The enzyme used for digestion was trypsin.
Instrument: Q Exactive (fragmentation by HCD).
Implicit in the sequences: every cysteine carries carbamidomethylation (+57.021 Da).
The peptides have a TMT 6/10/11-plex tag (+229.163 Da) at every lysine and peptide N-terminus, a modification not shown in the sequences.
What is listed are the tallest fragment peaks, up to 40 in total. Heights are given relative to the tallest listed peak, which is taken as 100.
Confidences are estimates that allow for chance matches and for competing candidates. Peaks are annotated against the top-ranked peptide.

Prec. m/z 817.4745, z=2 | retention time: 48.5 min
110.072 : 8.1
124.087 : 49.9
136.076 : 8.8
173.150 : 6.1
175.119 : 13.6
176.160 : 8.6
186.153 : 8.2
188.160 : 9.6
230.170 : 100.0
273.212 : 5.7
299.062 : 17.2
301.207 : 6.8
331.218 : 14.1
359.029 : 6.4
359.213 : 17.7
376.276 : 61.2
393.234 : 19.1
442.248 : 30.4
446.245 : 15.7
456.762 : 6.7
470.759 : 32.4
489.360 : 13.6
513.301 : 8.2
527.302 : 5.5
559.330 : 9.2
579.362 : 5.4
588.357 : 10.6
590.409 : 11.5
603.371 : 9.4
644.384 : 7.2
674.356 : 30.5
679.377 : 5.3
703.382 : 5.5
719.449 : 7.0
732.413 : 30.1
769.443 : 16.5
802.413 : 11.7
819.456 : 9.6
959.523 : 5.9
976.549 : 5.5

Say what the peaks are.
* 230.170 = whole tag
* 331.218 = a1
* 359.213 = b1
* 376.276 = y1
* 446.245 = b2
* 489.360 = y2
* 559.330 = b3
* 590.409 = y3
* 674.356 = b4
* 719.449 = y4
* 802.413 = b5

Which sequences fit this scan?
ESLDQLETLK [confident]

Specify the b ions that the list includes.
b1, b2, b3, b4 and b5.

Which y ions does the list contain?
y1, y2, y3 and y4.